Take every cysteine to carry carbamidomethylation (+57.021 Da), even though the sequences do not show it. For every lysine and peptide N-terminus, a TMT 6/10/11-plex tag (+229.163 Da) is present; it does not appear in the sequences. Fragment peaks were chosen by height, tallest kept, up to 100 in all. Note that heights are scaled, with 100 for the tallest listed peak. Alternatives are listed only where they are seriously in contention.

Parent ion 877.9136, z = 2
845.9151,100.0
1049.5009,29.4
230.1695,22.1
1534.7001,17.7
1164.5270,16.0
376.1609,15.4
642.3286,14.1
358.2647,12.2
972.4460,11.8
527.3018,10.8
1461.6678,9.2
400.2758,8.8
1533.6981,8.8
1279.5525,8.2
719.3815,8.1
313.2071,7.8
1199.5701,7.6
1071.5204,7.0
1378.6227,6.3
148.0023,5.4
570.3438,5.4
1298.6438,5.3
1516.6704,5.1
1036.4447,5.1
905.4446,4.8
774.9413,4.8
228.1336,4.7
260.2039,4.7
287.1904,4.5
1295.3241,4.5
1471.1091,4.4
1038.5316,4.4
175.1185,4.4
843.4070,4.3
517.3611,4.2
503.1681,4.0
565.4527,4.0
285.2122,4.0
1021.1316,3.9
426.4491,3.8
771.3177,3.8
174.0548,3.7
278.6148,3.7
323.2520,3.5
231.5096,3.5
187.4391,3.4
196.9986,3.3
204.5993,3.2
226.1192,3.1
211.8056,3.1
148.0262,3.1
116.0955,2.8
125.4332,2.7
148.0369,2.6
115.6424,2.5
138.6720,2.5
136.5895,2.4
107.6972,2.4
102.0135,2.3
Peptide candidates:
1. M[Oxidation]VDDGSGEVQVW[Dioxidation]R: 90%
Modified residues: oxidation on M1 and dioxidation on W12
Elemental formula: C70[13C]4H116N19[15N]O27S
Monoisotopic mass: 1753.8144 Da
Precursor error: -1.0 ppm
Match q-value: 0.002
Protein match: Villin-1 (Vil1, Q62468)
Position in protein: 392-404
Species: Mus musculus
Measured neutral mass: 1753.813 Da
Residues whose order the peaks leave open: G5-S6, G7-E8, V9-W12
Peaks accounted for: 175.12 [y(1)], 230.17 [cleaved tag], 376.16 [y(2)-NH3], 527.30 [b(3)-CH4SO], 642.33 [b(4)-CH4SO], 719.38 [y(5)], 843.41 [b(7)-CH4SO], 845.92 [precursor-CH4SO²⁺], 905.44 [y(7)], 972.45 [b(8)-CH4SO], 1036.44 [b(8)], 1049.50 [y(9)], 1071.52 [b(9)-CH4SO], 1164.53 [y(10)], 1199.57 [b(10)-CH4SO], 1279.55 [y(11)], 1298.64 [b(11)-CH4SO], 1378.62 [y(12)]

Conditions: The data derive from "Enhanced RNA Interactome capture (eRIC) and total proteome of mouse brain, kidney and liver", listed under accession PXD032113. Source species: Mus musculus. Ex vivo enhanced RNA interactome capture (eRIC) was used to define the RNA-bound proteomes of mouse brain, kidney and liver, comparing UV-crosslinked organ cryosections with non-crosslinked controls and with the total proteome input. Conditions of this sample: strain: C57BL/6J; genotype: wild type. Peptides were generated by digestion with trypsin. Instrument | Orbitrap Fusion Lumos.